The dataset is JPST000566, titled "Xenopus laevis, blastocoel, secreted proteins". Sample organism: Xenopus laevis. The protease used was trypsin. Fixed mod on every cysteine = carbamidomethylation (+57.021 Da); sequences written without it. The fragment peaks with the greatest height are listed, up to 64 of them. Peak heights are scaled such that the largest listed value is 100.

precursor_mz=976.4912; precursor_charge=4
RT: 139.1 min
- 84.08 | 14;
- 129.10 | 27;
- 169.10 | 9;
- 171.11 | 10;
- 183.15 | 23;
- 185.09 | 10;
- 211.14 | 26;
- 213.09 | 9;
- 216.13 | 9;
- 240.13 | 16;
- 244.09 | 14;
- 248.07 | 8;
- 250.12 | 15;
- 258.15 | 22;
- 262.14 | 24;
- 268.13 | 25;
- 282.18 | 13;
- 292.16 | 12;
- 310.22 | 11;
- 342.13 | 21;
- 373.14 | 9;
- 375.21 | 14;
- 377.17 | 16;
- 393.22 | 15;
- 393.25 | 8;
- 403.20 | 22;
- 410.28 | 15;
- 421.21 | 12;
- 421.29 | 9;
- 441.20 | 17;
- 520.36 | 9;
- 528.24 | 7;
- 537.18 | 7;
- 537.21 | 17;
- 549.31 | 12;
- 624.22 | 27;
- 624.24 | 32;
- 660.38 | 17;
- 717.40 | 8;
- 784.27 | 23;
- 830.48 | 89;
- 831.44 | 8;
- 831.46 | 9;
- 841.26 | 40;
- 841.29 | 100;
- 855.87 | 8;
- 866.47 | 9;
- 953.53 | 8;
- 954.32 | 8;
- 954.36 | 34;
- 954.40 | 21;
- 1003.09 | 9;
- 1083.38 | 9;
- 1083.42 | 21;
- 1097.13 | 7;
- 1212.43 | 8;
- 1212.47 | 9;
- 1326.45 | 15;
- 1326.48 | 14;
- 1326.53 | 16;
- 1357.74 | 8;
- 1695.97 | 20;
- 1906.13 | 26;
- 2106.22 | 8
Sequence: VASYKPAIPDEVSKPLPIVTSPSTVNEELGCSCDDK (99%)
Molecular formula: C168H272N42O60S2; Calculated mass: 3901.8965 Da; Matched intensity: 77%; Measured neutral mass: 3901.936 Da
Annotated peaks:
- 84.08 | 14 <immonium K-NH3>;
- 129.10 | 27 <y1-H2O>;
- 169.10 | 9 <internal PA>;
- 171.11 | 10 <b2>;
- 183.15 | 23 <internal IP-CO>;
- 185.09 | 10 <internal SP>;
- 211.14 | 26 <internal IP>;
- 213.09 | 9 <internal PD>;
- 216.13 | 9 <internal SK>;
- 240.13 | 16 <b3-H2O>;
- 244.09 | 14 <internal NE>;
- 248.07 | 8 <internal CS>;
- 250.12 | 15 <?>;
- 258.15 | 22 <b3>;
- 262.14 | 24 <y2>;
- 268.13 | 25 <?>;
- 282.18 | 13 <internal PAI>;
- 292.16 | 12 <internal YK>;
- 310.22 | 11 <internal PIV>;
- 342.13 | 21 <internal PDE>;
- 373.14 | 9 <internal NEE>;
- 375.21 | 14 <?>;
- 377.17 | 16 <y3>;
- 393.22 | 15 <a4>;
- 393.25 | 8 <?>;
- 403.20 | 22 <b4-H2O>;
- 410.28 | 15 <internal KPAI>;
- 421.21 | 12 <b4>;
- 421.29 | 9 <internal PLPI>;
- 441.20 | 17 <internal PDEV>;
- 520.36 | 9 <internal PLPIV>;
- 528.24 | 7 <internal PDEVS>;
- 537.18 | 7 <?>;
- 537.21 | 17 <y4>;
- 549.31 | 12 <b5>;
- 624.22 | 27 <?>;
- 624.24 | 32 <y5>;
- 660.38 | 17 <?>;
- 717.40 | 8 <b7>;
- 784.27 | 23 <y6>;
- 830.48 | 89 <b8>;
- 831.44 | 8 <?>;
- 831.46 | 9 <?>;
- 841.26 | 40 <?>;
- 841.29 | 100 <y7>;
- 855.87 | 8 <y15^2>;
- 866.47 | 9 <?>;
- 953.53 | 8 <b18^2>;
- 954.32 | 8 <?>;
- 954.36 | 34 <y8>;
- 954.40 | 21 <?>;
- 1003.09 | 9 <b19^2>;
- 1083.38 | 9 <?>;
- 1083.42 | 21 <y9>;
- 1097.13 | 7 <b21^2>;
- 1212.43 | 8 <y10>;
- 1212.47 | 9 <?>;
- 1326.45 | 15 <?>;
- 1326.48 | 14 <y11>;
- 1326.53 | 16 <?>;
- 1357.74 | 8 <b13>;
- 1695.97 | 20 <b16>;
- 1906.13 | 26 <b18>;
- 2106.22 | 8 <b20>